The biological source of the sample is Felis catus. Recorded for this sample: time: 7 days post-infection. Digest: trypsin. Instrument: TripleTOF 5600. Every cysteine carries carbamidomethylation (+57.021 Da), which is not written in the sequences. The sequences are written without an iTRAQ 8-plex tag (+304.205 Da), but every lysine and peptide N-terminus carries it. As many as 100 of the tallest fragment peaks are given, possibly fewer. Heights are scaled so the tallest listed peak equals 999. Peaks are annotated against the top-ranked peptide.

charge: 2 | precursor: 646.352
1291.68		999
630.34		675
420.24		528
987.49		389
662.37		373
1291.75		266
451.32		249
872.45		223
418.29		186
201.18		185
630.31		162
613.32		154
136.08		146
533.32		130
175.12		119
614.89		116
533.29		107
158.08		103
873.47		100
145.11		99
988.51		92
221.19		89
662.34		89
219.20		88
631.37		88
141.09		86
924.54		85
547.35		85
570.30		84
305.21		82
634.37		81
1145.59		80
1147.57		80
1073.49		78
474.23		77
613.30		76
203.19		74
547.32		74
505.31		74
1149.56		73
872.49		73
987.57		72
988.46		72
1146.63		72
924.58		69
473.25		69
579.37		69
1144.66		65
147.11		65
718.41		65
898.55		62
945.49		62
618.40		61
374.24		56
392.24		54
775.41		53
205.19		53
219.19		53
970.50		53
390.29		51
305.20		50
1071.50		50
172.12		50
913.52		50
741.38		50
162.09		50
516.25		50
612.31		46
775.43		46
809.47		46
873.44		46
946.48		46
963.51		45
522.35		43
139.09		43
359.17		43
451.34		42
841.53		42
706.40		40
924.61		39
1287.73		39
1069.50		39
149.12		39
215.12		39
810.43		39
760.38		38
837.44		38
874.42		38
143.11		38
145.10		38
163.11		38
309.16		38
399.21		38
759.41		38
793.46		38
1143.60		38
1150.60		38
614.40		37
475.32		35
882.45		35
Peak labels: {"y1": 175.12, "whole tag": 305.21, "int. PGFG": 359.17, "a1": 392.24, "b1": 420.24, "y5-NH3": 516.25, "y5": 533.29, "b2": 533.32, "y6-NH3": 613.30, "y6": 630.34, "a3": 634.37, "b3": 662.37, "y7-H2O": 741.38, "b4": 759.41, "y8": 872.45}
Proposed sequence: DLEPPGFGR (confidence 95%)
Mods: only the fixed ones
Chemical formula: C51[13C]7H90N15[15N]O17
Monoisotopic mass: 1290.6875 Da
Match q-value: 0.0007
Protein: TSC22 domain family member 4 (TSC22D4, A0ABI7WDW3)
Residues: 99-107
Organism: Felis catus
Residues whose order the peaks leave open: P5-G8